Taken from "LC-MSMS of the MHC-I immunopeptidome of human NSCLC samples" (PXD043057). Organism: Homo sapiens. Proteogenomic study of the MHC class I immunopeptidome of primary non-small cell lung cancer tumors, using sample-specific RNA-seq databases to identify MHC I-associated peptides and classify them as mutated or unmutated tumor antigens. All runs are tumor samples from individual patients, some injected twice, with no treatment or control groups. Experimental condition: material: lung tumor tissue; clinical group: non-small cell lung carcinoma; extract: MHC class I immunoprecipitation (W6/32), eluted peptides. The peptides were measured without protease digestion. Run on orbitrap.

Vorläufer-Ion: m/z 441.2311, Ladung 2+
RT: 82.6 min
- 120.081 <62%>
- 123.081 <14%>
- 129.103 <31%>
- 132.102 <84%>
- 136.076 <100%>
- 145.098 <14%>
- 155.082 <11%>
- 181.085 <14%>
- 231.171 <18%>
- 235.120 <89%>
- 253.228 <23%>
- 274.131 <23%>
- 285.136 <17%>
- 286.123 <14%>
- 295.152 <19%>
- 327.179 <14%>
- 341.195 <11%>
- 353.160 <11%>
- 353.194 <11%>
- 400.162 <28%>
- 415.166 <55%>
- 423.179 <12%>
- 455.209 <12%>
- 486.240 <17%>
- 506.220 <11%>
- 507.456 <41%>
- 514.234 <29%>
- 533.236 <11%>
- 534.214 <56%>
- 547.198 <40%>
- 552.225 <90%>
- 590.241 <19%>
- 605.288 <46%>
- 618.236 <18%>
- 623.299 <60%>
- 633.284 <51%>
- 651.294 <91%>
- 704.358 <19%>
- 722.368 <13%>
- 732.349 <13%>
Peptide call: HPGMEVVL
Est. probability: 99%
Molecular formula: C39H64N10O11S; Calculated monoisotopic mass: 880.4477 Da; Matched intensity: 53%; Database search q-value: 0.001; Protein match: 116 kDa U5 small nuclear ribonucleoprotein component (EFTUD2, Q15029); Protein's organism: Homo sapiens; Residues whose order the peaks leave open: H1-P2, G3-M4
Peak labels:
651.294	b6
552.225	b5
235.120	b2
132.102	y1
623.299	a6
534.214	b5-H2O
415.166	int PGME
633.284	b6-H2O
514.234	int PGMEV
274.131	b3-H2O
231.171	y2
286.123	int PGM
732.349	b7-H2O
423.179	b4
155.082	int PG